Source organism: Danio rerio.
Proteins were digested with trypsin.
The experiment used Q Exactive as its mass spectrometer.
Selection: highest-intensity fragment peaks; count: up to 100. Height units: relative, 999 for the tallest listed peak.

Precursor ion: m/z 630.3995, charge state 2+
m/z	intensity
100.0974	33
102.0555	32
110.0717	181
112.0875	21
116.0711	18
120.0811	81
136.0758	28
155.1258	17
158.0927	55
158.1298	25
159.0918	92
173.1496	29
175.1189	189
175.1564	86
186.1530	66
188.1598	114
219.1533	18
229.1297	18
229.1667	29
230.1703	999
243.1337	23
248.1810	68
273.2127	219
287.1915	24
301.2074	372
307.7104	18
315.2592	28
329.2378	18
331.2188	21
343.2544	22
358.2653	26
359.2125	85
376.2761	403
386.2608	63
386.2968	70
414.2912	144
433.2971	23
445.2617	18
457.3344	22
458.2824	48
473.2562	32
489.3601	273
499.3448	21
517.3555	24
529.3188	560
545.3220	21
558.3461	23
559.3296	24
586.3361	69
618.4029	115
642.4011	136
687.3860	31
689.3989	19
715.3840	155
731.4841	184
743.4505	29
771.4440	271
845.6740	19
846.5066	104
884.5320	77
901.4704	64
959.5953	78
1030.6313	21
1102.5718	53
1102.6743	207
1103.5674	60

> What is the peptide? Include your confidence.
[TMT6plex]-AIDLELK[TMT6plex], 0.99

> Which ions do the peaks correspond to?
- tag ion, 230.1703
- b3, 529.3188
- y1, 376.2761
- b1, 301.2074
- y2, 489.3601
- b5, 771.4440
- a1, 273.2127
- y4, 731.4841
- b2, 414.2912
- b4, 642.4011
- y3, 618.4029
- y5, 846.5066
- y6, 959.5953
- b6, 884.5320
- a2, 386.2968
- immonium E, 102.0555
- a5, 743.4505
- y1-18, 358.2653
- int. LE, 243.1337

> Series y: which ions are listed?
y1, y2, y3, y4, y5 and y6.

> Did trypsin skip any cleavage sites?
No missed sites.